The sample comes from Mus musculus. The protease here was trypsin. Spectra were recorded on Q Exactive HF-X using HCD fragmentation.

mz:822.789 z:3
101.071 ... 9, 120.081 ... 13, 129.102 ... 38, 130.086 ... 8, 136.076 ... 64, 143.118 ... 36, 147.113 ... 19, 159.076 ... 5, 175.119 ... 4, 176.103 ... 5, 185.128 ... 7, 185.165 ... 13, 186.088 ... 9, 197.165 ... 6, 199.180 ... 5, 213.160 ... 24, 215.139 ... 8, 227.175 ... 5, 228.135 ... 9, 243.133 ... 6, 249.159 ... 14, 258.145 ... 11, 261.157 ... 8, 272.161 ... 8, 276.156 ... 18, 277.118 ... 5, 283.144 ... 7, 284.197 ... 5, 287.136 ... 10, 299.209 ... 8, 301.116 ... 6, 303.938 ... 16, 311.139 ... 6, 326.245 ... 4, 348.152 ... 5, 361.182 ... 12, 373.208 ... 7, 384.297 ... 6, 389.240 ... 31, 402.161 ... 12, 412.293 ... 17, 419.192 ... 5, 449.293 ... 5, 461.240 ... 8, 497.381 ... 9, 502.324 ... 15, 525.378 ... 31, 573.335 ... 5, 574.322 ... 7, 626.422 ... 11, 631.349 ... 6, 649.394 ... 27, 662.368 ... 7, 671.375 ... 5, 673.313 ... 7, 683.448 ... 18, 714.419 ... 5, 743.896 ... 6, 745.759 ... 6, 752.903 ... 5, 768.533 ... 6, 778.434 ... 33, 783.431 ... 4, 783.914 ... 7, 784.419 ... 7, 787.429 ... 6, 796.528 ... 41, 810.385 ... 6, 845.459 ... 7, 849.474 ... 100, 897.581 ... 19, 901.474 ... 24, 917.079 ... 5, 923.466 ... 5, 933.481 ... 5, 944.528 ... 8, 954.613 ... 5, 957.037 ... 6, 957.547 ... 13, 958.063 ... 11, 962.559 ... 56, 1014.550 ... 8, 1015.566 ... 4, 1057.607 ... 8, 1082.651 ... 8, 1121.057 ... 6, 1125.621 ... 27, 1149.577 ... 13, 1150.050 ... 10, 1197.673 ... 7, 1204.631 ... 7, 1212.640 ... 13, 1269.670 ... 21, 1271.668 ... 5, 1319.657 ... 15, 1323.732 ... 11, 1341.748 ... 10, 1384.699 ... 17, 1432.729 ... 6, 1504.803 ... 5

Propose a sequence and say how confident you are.
KVALITGITGQDGSYLAEFLLEK 0.99

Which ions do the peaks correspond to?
[(147.113, "y1"), (276.156, "y2"), (389.240, "y3"), (502.324, "y4"), (649.394, "y5"), (778.434, "y6"), (849.474, "y7"), (962.559, "y8"), (1125.621, "y9"), (1212.640, "y10"), (1269.670, "y11"), (1384.699, "y12"), (299.209, "b3"), (412.293, "b4"), (525.378, "b5"), (626.422, "b6"), (683.448, "b7"), (796.528, "b8"), (897.581, "b9"), (449.293, "b9 2+"), (954.613, "b10"), (1082.651, "b11"), (1197.673, "b12"), (1341.748, "b14"), (671.375, "b14 2+"), (1504.803, "b15"), (752.903, "b15 2+"), (129.102, "y1-H2O"), (130.086, "y1-NH3"), (258.145, "y2-H2O"), (1323.732, "b14-H2O"), (662.368, "b14-H2O 2+"), (743.896, "b15-H2O 2+"), (384.297, "a4"), (497.381, "a5"), (768.533, "a8"), (159.076, "TG internal"), (185.128, "AL internal"), (186.088, "GQ internal"), (199.180, "LI-CO internal"), (215.139, "IT internal"), (227.175, "LI internal"), (243.133, "LE internal"), (272.161, "ITG internal"), (277.118, "EF internal"), (284.197, "VAL internal"), (287.136, "TGQ internal"), (301.116, "GQD internal"), (373.208, "TGIT internal"), (402.161, "TGQD internal"), (461.240, "LAEF internal"), (101.071, "immonium Q"), (120.081, "immonium F"), (136.076, "immonium Y")]

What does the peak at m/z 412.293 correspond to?
The peak at m/z 412.293 comes from b4, that is, the first 4 residues (KVAL), charge 1+.